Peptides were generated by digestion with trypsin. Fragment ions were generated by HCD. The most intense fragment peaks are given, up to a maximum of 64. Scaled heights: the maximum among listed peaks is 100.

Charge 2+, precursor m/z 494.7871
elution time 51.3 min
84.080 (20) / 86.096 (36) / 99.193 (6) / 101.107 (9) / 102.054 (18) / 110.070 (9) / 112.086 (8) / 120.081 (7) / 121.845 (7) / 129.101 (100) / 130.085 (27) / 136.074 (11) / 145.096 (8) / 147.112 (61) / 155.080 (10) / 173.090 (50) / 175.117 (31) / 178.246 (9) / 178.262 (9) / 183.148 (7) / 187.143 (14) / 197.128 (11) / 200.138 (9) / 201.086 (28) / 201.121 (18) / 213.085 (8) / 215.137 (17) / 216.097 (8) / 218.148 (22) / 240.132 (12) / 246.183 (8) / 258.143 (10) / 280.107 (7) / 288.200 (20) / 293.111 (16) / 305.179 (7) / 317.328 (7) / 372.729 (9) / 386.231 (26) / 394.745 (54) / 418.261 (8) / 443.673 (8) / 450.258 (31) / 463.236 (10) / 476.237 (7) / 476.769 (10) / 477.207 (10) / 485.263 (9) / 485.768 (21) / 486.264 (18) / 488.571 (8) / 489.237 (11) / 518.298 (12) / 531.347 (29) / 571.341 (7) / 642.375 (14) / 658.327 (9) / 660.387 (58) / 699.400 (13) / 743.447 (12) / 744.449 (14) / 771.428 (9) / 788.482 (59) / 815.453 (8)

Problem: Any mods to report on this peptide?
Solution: No, none to report.

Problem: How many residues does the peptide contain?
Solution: 9 residues.

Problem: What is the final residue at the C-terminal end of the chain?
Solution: Lysine [K].

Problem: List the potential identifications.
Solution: AEKELSLAK, 0.99

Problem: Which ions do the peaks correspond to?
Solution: 129.10 [y1-H2O], 147.11 [y1], 788.48 [y7], 660.39 [y6], 394.75 [y7++], 173.09 [a2], 86.10 [imm. L/I], 450.26 [y8-H2O++], 531.35 [y5], 201.09 [b2], 130.09 [y1-NH3], 386.23 [y7-NH3++], 218.15 [y2], 84.08 [imm. K-NH3], 201.12 [y2-NH3], 102.05 [imm. E], 642.38 [y6-H2O], 240.13 [int. EK-H2O], 258.14 [int. EK], 200.14 [y2-H2O], 101.11 [imm. K], 418.26 [y4]